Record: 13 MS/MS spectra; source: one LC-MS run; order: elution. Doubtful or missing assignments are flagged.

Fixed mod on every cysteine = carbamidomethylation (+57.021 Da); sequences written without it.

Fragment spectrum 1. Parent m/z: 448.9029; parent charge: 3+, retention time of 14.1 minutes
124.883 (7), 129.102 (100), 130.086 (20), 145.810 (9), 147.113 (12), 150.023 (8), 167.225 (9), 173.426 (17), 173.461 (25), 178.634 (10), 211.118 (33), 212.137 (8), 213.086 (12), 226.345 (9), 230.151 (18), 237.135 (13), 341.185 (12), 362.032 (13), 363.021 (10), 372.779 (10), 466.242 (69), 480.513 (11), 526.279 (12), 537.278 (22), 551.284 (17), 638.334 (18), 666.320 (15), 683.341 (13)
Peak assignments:
129.102 → y1-H2O
130.086 → y1-NH3
147.113 → y1
230.151 → y2-CH4SO
237.135 → b2-NH3
466.242 → b4
526.279 → b9++
537.278 → b5
551.284 → y4
666.320 → b6
ID: (+26)-ARPDAEKKEM(ox)K (confidence 90%)
Mods: an acetaldehyde adduct on the N-terminus and oxidation on M10
Cleavages seen: 6 of 10

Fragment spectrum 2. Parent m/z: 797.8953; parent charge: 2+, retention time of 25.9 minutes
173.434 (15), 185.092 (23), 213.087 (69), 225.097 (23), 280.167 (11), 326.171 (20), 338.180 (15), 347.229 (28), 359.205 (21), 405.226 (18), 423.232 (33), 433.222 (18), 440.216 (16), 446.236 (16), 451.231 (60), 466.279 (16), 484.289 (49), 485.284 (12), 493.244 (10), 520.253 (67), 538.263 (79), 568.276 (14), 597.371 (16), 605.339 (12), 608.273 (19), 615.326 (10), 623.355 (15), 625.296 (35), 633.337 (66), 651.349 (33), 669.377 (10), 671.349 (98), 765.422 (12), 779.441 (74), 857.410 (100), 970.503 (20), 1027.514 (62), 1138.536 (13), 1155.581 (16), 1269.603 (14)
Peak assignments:
185.092 → a2
213.087 → b2
326.171 → b3
359.205 → y3
440.216 → b4
446.236 → y4
568.276 → b5
608.273 → b6-NH3
625.296 → b6
671.349 → y6
857.410 → y8
970.503 → y9
1027.514 → y10
1138.536 → y11-NH3
1155.581 → y11
1269.603 → y12
ID: (+26)-ADLNQGIGEPQSPSR (confidence 85%)
Mods: an acetaldehyde adduct on the N-terminus
Cleavages seen: 9 of 14

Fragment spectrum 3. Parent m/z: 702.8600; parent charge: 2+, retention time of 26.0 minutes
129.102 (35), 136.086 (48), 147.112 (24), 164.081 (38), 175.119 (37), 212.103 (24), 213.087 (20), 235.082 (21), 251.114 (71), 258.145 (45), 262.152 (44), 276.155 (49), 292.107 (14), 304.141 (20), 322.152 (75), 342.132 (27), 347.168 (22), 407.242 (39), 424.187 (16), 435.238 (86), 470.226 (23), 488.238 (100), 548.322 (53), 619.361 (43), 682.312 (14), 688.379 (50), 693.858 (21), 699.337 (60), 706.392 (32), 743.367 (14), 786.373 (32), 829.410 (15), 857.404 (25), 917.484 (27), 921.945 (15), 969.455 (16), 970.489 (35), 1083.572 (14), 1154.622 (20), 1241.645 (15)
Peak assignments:
129.102 → y1-H2O
136.086 → a1
147.112 → y1
164.081 → b1
212.103 → int. PN
213.087 → int. PD
251.114 → b2
258.145 → y2-H2O
276.155 → y2
304.141 → b3-H2O
322.152 → b3
342.132 → int. PDE
407.242 → a4
424.187 → int. PNPD
435.238 → b4
470.226 → y4-H2O
488.238 → y4
548.322 → b5
619.361 → b6
682.312 → y6-NH3
688.379 → b7-H2O
693.858 → parent-H2O++
699.337 → y6
706.392 → b7
786.373 → y7
857.404 → y8
917.484 → b9
970.489 → y9
1083.572 → y10
1154.622 → y11
1241.645 → y12
ID: (+26)-HSAILASPNPDEK (confidence 90%)
Mods: an acetaldehyde adduct on the N-terminus
Cleavages seen: 10 of 12

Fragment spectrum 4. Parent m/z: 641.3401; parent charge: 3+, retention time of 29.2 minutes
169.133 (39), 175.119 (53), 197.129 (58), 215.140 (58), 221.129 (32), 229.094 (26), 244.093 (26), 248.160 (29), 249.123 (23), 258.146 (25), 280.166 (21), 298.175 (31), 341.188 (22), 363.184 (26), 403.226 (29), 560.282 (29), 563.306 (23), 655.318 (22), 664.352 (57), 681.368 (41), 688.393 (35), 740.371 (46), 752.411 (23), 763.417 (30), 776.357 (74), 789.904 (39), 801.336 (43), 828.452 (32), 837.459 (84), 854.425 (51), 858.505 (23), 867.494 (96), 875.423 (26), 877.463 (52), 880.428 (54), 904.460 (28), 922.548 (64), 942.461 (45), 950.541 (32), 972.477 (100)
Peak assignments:
175.119 → y1
280.166 → int. PVT-H2O
298.175 → int. PVT
341.188 → b5++
560.282 → y5
681.368 → b5
763.417 → b6-NH3
776.357 → y7
837.459 → b7
875.423 → y8
922.548 → a8
950.541 → b8
972.477 → y9
ID: (+26)-QRELQVGIPVTDEAGQR (confidence 30%)

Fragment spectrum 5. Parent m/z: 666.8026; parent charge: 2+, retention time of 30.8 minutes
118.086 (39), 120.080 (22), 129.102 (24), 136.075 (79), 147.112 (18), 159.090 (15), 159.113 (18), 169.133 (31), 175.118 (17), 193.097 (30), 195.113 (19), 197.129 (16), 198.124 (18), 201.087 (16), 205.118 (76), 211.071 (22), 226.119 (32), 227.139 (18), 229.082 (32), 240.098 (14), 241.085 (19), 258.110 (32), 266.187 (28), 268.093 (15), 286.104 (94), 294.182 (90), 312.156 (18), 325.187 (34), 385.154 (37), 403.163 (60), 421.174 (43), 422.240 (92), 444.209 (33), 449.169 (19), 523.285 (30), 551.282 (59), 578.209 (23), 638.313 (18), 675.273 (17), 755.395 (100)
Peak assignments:
118.086 → y1
136.075 → immonium Y
169.133 → int. PV-CO
195.113 → int. PP
197.129 → int. PV
201.087 → a2
205.118 → y2
211.071 → b2-H2O
229.082 → b2
258.110 → a3
268.093 → b3-H2O
286.104 → b3
294.182 → int. PPV
325.187 → int. PVQ
421.174 → a4
422.240 → int. PPVQ
444.209 → y4-H2O
449.169 → b4
551.282 → int. PPVQE
578.209 → b5
638.313 → int. PPVQES
675.273 → b6
755.395 → y7
ID: (ac)-ADGYEPPVQESV (confidence 85%)
Mods: acetylation on the N-terminus
Cleavages seen: 7 of 11

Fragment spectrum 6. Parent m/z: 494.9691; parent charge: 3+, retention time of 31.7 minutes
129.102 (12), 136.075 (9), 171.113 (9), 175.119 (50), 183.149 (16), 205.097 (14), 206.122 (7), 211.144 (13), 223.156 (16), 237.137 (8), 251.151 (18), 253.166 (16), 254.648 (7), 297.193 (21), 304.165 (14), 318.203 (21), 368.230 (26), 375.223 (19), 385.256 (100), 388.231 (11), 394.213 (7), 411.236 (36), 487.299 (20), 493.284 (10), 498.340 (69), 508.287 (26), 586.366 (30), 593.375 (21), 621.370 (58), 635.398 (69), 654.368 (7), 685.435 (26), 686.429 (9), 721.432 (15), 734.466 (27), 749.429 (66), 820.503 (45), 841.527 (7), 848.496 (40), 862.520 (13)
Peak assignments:
175.119 → y1
183.149 → int. PL-CO
206.122 → b3++
211.144 → int. PL
223.156 → int. HL-CO
237.137 → int. VH
251.151 → int. HL
254.648 → b4++
318.203 → y5++
368.230 → y3-NH3
375.223 → b6++
385.256 → y3
394.213 → b3-NH3
411.236 → b3
493.284 → b8++
498.340 → y4
508.287 → b4
593.375 → a5
621.370 → b5
635.398 → y5
721.432 → a6
734.466 → y6
749.429 → b6
820.503 → a7
848.496 → b7
862.520 → y7
ID: (+26)-LRDPLQVHLPLR (confidence 85%)
Mods: an acetaldehyde adduct on the N-terminus
Cleavages seen: 8 of 11

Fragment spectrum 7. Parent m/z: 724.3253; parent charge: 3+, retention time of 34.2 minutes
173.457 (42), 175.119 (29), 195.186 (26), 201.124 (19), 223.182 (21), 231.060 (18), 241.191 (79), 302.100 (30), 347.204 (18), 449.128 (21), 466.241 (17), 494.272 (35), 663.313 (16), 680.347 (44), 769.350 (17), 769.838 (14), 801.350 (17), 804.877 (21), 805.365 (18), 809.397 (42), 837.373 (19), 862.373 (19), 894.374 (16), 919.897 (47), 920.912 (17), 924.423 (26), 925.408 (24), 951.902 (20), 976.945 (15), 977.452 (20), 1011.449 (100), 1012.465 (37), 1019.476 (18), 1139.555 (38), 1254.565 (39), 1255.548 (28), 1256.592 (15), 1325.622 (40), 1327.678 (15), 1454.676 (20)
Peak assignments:
175.119 → y1
231.060 → int. DD
241.191 → a2
302.100 → int. DDA
347.204 → y3
494.272 → y4
663.313 → y11++
680.347 → y5
769.350 → y13-CH4SO++
801.350 → y13++
809.397 → y6
894.374 → y15++
919.897 → y16-CH4SO++
924.423 → y7
951.902 → y16++
1011.449 → y8
1139.555 → y9
1254.565 → y10
1325.622 → y11
1454.676 → y12
ID: (ac)-LLDDAM(ox)EADKSDEWFATR (confidence 85%)
Mods: acetylation on the N-terminus and oxidation on M6
Cleavages seen: 14 of 17

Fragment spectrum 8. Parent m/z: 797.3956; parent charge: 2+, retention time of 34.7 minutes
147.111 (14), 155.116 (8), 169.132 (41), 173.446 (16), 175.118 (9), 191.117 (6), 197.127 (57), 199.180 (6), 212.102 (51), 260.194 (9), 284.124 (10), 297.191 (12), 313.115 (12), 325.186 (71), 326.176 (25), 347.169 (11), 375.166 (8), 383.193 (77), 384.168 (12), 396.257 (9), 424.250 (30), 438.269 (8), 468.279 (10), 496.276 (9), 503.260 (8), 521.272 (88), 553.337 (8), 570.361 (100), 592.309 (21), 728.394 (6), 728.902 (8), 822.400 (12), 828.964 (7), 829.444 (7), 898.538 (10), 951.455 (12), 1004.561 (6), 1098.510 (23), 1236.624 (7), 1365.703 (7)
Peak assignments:
147.111 → y1
169.132 → a2
197.127 → b2
212.102 → int. PGG
375.166 → int. PGGY
383.193 → b4
468.279 → a5
496.276 → b5
521.272 → y5
592.309 → y6
822.400 → y8
1098.510 → y10
ID: (+26)-VAEGIFETEAPGGYK (confidence 90%)
Mods: an acetaldehyde adduct on the N-terminus
Cleavages seen: 7 of 14

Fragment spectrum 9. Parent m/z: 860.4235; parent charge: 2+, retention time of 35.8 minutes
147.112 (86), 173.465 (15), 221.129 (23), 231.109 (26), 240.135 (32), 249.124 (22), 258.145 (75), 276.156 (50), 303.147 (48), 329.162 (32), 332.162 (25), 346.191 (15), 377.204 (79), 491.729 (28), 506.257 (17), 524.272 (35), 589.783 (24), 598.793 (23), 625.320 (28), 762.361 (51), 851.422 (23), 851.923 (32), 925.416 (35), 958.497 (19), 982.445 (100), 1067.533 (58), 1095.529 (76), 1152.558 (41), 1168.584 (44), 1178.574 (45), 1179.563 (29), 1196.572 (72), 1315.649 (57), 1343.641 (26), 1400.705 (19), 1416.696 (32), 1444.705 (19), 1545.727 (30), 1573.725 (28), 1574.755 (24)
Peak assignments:
147.112 → y1
221.129 → int. TF-CO
249.124 → int. TF
258.145 → y2-H2O
276.156 → y2
329.162 → b2-NH3
346.191 → b2
377.204 → y3
491.729 → b7++
506.257 → y4-H2O
524.272 → y4
589.783 → b9-H2O++
598.793 → b9++
625.320 → y5
762.361 → b5
851.422 → parent-H2O++
851.923 → parent-NH3++
925.416 → b6
958.497 → y8
982.445 → b7
1067.533 → a8
1095.529 → b8
1168.584 → a9
1178.574 → b9-H2O
1179.563 → b9-NH3
1196.572 → b9
1315.649 → a10
1343.641 → b10
1416.696 → a11
1444.705 → b11
1573.725 → b12
ID: (+26)-YRWTEYGLTFTEK (confidence 45%)

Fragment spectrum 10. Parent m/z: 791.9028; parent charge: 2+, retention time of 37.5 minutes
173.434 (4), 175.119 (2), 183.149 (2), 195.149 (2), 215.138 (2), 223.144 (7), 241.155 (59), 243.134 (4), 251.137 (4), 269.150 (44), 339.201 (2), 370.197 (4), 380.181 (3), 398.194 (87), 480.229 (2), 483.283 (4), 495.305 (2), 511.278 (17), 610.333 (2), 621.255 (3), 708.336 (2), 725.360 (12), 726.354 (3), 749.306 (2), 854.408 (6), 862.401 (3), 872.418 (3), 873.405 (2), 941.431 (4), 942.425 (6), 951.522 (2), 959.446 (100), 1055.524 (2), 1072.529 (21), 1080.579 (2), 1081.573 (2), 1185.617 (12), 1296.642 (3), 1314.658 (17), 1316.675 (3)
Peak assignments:
215.138 → int. IE-CO
241.155 → a2
243.134 → int. IE
251.137 → b2-H2O
269.150 → b2
339.201 → int. PLQ
370.197 → a3
380.181 → b3-H2O
398.194 → b3
480.229 → y8++
483.283 → a4
495.305 → int. PLQR
511.278 → b4
610.333 → int. PLQRD
621.255 → y5
725.360 → int. PLQRDD
749.306 → y6
862.401 → y7
941.431 → y8-H2O
942.425 → y8-NH3
959.446 → y8
1072.529 → y9
1185.617 → y10
1296.642 → y11-H2O
1314.658 → y11
ID: (+26)-EIEIIPLQRDDES (confidence 90%)
Mods: an acetaldehyde adduct on the N-terminus
Cleavages seen: 7 of 12

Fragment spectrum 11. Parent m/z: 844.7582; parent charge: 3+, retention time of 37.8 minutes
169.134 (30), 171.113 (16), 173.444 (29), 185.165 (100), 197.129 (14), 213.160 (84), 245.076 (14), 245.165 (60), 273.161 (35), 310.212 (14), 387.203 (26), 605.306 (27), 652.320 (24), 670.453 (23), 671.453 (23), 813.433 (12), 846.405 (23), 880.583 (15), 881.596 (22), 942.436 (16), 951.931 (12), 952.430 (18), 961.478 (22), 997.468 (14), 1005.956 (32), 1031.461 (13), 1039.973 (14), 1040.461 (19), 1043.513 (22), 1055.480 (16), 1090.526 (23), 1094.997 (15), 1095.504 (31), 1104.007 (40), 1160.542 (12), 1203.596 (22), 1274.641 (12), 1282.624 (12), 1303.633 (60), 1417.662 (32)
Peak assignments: -
ID: unassigned

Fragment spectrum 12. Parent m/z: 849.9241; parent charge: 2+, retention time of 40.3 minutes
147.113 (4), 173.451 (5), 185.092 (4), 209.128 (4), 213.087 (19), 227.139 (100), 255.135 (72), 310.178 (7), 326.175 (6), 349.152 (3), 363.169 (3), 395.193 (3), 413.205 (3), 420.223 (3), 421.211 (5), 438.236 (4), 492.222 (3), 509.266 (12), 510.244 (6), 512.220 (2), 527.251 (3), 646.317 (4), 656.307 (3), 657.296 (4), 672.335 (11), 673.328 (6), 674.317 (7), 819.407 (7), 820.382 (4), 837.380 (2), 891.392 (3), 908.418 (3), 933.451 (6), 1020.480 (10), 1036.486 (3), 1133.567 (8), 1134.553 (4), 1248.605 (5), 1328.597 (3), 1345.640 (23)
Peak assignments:
147.113 → y1
185.092 → int. PD-CO
213.087 → int. PD
227.139 → a2
255.135 → b2
310.178 → y2
326.175 → int. PDL
349.152 → int. SNF
363.169 → int. YAQ
413.205 → int. PDLS
420.223 → y3-H2O
421.211 → y3-NH3
438.236 → y3
509.266 → y4
527.251 → int. PDLSN
672.335 → y5
673.328 → y11++
674.317 → int. PDLSNF
819.407 → y6
933.451 → y7
1020.480 → y8
1133.567 → y9
1248.605 → y10
1345.640 → y11
ID: (+26)-DLVPDLSNFYAQYK (confidence 85%)
Mods: an acetaldehyde adduct on the N-terminus
Cleavages seen: 12 of 13

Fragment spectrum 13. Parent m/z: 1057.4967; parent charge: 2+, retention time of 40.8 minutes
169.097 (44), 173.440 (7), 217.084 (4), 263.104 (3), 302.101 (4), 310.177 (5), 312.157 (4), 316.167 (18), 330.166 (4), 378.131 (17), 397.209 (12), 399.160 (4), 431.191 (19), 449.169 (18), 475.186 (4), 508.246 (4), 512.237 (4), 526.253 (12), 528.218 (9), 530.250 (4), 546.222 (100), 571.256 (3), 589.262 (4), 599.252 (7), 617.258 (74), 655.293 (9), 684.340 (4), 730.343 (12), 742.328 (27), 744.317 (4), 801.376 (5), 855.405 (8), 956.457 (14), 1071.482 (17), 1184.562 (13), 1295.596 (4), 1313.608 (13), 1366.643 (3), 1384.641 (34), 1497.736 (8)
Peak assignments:
169.097 → b2
217.084 → int. DT
263.104 → int. FD
302.101 → int. DDA
310.177 → y2
312.157 → int. LDT-H2O
316.167 → b3
330.166 → int. LDT
378.131 → int. FDD
397.209 → y3
431.191 → b4
449.169 → int. AFDD
508.246 → y4-H2O
526.253 → y4
528.218 → b5-H2O
546.222 → b5
589.262 → a6
599.252 → b6-H2O
617.258 → b6
655.293 → y5
730.343 → b7
742.328 → y6
801.376 → b8
855.405 → y7
956.457 → y8
1071.482 → y9
1184.562 → y10
1295.596 → y11-H2O
1313.608 → y11
1366.643 → y12-H2O
1384.641 → y12
1497.736 → y13
ID: (+26)-AAFDDAIAELDTLSEESYK (confidence 90%)
Mods: an acetaldehyde adduct on the N-terminus
Cleavages seen: 16 of 18

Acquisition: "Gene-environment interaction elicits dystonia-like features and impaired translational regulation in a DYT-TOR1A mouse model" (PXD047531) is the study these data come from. Organism of origin: Mus musculus. Experimental condition: material: cerebral cortex; treatment: naive (no nerve injury); fraction: 5. Digest: trypsin. These are HCD spectra acquired on Orbitrap Fusion.